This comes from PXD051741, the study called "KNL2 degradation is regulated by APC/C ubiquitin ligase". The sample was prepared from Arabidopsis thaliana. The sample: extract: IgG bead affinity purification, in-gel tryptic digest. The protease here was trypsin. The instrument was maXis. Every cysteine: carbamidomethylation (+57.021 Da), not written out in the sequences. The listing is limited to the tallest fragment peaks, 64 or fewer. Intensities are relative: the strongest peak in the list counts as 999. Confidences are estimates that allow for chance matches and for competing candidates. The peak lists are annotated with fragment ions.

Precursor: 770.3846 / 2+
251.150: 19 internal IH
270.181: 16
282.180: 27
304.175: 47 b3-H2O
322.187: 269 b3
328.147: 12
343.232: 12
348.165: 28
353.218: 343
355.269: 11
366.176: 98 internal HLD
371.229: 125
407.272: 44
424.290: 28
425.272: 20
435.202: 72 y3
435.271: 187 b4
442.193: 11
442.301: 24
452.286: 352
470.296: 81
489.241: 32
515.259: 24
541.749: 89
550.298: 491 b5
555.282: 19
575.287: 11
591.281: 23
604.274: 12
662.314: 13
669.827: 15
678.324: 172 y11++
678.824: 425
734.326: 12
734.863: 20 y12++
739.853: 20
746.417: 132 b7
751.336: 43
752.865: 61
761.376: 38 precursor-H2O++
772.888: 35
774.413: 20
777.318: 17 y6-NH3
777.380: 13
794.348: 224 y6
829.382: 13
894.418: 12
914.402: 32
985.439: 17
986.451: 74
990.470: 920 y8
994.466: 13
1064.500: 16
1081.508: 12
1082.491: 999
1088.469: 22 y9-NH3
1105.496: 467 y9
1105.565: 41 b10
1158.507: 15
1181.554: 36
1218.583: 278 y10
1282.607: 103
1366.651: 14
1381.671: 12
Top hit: AIHLDPVPFDMER
Probability: 0.99
Modified residues: none
Formula: C69H106N18O20S
Calculated mass: 1538.7551 Da
Precursor error: -0.3 ppm
Share of listed intensity explained: 51%
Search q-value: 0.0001
Residues whose order the peaks leave open: P6-V7, P8-D10, M11-R13